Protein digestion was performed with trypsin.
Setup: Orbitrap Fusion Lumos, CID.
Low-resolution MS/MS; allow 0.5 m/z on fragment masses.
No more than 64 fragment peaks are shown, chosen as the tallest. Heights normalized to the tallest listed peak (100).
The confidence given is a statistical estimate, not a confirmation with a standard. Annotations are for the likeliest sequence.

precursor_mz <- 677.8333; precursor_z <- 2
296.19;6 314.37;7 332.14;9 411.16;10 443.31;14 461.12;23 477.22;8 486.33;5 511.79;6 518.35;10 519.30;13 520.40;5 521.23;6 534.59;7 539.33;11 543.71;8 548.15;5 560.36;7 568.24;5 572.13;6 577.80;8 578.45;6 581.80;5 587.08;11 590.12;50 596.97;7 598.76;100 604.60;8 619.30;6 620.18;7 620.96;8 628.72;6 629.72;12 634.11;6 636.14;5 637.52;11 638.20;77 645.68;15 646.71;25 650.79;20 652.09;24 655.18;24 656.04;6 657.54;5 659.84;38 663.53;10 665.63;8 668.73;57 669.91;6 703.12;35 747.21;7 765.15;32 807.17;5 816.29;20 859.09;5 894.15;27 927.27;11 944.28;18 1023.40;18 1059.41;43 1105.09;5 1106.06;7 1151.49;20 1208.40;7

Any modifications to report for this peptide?
No, nothing to report.

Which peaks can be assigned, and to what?
332.14 [y3+], 461.12 [y4+], 590.12 [y5+], 703.12 [y6+], 816.29 [y7+], 944.28 [y8+], 1059.41 [y9+], 598.76 [y10++], 411.16 [b4+], 652.09 [b6+], 765.15 [b7+], 894.15 [b8+], 1023.40 [b9+], 1151.49 [b10+], 1208.40 [b11+], 572.13 [y5-H2O+], 927.27 [y8-NH3+], 634.11 [b6-H2O+], 747.21 [b7-H2O+], 668.73 [p-H2O++]

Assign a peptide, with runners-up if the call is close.
1. GTHDQLIEEQGK, very high